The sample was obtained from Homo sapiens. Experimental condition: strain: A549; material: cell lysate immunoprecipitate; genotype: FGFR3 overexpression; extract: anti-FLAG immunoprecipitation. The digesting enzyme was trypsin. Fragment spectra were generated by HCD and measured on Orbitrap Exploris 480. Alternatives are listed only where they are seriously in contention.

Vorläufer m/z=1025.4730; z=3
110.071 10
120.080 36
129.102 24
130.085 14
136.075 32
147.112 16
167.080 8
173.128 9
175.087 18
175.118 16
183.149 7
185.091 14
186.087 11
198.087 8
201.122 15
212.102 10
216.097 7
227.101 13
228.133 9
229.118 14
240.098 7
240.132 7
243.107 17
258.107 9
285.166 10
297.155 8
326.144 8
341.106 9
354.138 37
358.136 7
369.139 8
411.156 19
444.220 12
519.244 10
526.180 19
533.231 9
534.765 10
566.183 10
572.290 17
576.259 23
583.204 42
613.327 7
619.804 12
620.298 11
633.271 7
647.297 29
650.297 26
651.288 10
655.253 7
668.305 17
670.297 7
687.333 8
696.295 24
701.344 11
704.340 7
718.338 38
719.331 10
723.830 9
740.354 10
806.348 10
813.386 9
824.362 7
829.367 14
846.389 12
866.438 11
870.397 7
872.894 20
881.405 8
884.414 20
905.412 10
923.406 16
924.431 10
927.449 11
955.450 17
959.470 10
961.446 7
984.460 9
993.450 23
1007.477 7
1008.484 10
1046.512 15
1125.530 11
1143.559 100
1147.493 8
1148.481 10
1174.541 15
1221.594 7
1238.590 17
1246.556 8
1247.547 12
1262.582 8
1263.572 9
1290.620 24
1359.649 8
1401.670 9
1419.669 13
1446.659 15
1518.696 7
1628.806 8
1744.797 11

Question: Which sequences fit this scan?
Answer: (pyro)-QGGQGDGIQVNSQFQQEFPSLQAAGDQEK
Certainty: near certain, 99%
Runners-up: none close

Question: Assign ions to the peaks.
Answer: y11 = 1143.559, b7 = 583.204, y7 = 718.338, b4 = 354.138, immonium F = 120.080, y6 = 647.297, b8 = 696.295, y1-H2O = 129.102, y12 = 1290.620, y5 = 576.259, b5 = 411.156, b6 = 526.180, y11²⁺ = 572.290, GGQ internal = 243.107, y1 = 147.112, b10 = 923.406, SL internal = 201.122, y10 = 1046.512, PS internal = 185.091, y8-NH3 = 829.367, y1-NH3 = 130.085, y13 = 1419.669, y8 = 846.389, y13-H2O²⁺ = 701.344, y11-H2O = 1125.530, GQ internal = 186.087, y4 = 519.244, b10-H2O = 905.412, y9 = 959.470, b7-NH3 = 566.183, b9-H2O = 806.348, QV internal = 228.133, FQQE internal = 533.231, y13-H2O = 1401.670, SL-CO internal = 173.128, QE internal = 258.107, a4 = 326.144, PS-H2O internal = 167.080, a3 = 198.087, SQ internal = 216.097, b9 = 824.362, QE-H2O internal = 240.098, GQGD internal = 358.136

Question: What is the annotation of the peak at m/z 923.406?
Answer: m/z 923.406 is identified as b10, representing the first 10 residues (QGGQGDGIQV), charge 1+.